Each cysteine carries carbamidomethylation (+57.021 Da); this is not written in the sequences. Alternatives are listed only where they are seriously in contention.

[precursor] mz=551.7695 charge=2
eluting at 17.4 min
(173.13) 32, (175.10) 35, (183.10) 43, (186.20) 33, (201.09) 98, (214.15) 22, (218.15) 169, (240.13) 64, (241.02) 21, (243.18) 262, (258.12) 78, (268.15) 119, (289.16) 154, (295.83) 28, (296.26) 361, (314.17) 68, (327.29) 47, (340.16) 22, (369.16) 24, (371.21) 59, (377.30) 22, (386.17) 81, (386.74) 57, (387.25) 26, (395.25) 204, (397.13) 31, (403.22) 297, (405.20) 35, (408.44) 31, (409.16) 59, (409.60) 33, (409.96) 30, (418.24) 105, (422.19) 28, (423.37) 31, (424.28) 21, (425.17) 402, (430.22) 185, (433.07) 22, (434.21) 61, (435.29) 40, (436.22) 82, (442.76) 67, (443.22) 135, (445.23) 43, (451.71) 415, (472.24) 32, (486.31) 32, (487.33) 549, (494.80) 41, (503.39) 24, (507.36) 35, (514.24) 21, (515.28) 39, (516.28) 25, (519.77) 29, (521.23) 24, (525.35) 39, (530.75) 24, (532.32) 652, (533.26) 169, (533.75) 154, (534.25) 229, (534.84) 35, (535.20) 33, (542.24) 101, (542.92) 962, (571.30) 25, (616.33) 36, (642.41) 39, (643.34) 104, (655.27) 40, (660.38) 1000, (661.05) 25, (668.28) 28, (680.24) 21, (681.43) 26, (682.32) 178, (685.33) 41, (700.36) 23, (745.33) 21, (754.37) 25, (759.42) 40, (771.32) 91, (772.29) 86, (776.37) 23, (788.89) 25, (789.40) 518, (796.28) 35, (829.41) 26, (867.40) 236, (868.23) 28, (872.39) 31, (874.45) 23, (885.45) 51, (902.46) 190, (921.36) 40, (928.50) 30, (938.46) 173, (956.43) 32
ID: EALEQENAAK
Est. probability: 0.99
Not ruled out: n/a
Chemical formula: C45H75N13O19 | Intensity explained: 69% | Backbone bonds with an ion: 8 of 9 | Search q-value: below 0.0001 | Protein's organism: Prymnesium parvum | Residues whose order the peaks leave open: A9-K10
Annotated peaks: 173.13: a2 | 183.10: b2-H2O | 201.09: b2 | 218.15: y2 | 289.16: y3 | 296.26: b3-H2O | 314.17: b3 | 386.17: y4-NH3 or y7-H2O^2 | 395.25: y7^2 | 403.22: y4 | 425.17: b4-H2O | 443.22: b4 | 451.71: y8^2 | 487.33: y9^2 | 514.24: y5-H2O | 515.28: y5-NH3 | 532.32: y5 | 533.26: y5 13C | 542.92: prec-H2O^2 | 571.30: b5 | 642.41: y6-H2O | 643.34: y6-NH3 | 660.38: y6 | 682.32: b6-H2O | 700.36: b6 | 771.32: y7-H2O | 789.40: y7 | 867.40: b8-H2O | 868.23: b8-H2O 13C | 902.46: y8 | 938.46: b9-H2O

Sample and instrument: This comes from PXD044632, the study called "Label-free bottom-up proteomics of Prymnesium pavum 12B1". Organism: Prymnesium parvum. Experimental condition: strain: 12B1; material: lyophilized cell pellet; extract: tryptic peptides (urea/SDS lysate). Enzyme used for proteolysis: trypsin. Mass spectrometer Orbitrap Fusion, fragmentation CID. Fragments were measured at unit resolution, so match them within 0.5 m/z.